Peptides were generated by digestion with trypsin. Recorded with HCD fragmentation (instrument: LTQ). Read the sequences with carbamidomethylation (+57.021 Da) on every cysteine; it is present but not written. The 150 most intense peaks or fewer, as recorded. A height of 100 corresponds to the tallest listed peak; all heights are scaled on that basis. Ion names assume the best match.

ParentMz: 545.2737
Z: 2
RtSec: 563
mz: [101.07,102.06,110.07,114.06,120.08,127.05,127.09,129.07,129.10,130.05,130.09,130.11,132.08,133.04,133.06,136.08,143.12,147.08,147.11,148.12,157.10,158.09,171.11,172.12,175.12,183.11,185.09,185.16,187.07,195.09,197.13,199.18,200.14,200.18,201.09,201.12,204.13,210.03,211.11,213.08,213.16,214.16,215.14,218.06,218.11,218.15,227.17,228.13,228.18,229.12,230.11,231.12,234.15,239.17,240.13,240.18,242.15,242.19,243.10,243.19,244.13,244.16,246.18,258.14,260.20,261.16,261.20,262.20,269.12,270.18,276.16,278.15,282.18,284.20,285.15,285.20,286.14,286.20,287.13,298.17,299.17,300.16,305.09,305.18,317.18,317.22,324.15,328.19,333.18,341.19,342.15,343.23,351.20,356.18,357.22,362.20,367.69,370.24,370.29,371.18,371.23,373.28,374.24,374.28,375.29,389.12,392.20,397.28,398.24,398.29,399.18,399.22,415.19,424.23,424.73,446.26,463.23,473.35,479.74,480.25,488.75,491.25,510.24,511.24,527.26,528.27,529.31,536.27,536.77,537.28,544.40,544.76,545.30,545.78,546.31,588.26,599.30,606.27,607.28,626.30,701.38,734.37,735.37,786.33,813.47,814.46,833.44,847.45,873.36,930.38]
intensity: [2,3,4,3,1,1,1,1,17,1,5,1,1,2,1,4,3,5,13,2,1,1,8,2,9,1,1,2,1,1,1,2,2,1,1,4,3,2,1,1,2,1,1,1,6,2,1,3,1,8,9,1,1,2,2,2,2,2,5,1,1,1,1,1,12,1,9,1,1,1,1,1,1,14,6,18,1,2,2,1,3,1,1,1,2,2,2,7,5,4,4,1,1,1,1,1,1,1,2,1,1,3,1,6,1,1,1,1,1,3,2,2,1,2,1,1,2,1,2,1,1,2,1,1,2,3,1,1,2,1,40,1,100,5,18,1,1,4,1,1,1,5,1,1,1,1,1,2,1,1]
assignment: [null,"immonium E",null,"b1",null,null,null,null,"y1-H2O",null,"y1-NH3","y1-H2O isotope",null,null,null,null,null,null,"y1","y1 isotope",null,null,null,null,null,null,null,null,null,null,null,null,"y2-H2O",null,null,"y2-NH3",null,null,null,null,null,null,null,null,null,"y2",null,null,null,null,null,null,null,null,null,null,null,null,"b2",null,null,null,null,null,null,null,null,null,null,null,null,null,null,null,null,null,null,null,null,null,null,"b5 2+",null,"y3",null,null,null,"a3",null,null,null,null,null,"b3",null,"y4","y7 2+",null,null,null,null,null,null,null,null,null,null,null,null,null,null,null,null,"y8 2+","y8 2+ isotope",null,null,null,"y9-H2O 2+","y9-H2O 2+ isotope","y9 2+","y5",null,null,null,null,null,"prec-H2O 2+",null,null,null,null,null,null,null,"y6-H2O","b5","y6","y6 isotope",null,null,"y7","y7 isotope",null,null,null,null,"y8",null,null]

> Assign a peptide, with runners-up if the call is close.
[+42.0106]-AEIKDEGSAK (almost certain)
Probably mixed in: CGSCYANMK/2 at m/z 545.71, with b2 218.06, y2 278.15, b3 305.09, y3 392.20, y4 463.23, y5 626.30, y6 786.33, y7 873.36, y8 930.38